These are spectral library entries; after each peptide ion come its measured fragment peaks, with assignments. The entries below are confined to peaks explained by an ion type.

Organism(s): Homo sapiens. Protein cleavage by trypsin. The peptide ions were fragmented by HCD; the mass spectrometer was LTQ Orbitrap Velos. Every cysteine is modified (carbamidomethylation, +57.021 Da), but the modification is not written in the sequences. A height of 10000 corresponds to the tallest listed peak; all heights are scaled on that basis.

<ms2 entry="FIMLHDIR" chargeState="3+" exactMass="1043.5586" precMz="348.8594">
<moz>104.053 110.071 120.080 158.092 175.119 217.137 223.155 233.164 245.132 251.150 253.093 261.160 270.648 288.202 327.189 366.176 382.191 392.710 403.229 497.216 523.261 540.288 653.372 784.412</moz>
<intensity>719 1399 10000 108 840 2512 154 950 429 365 635 104 2756 4009 640 315 162 332 1148 165 192 1805 1395 722</intensity>
<annotation>"immonium M" "immonium H" "immonium F" "y1-NH3" "y1" "internal IM-CO" "internal LH-CO" "a2" "internal IM" "internal LH" "internal HD" "b2" "y4++" "y2" "y5++" "internal LHD" "internal MLH" "y6++" "y3" "internal MLHD" "y4-NH3" "y4" "y5" "y6"</annotation>
</ms2>
Est. probability: 99%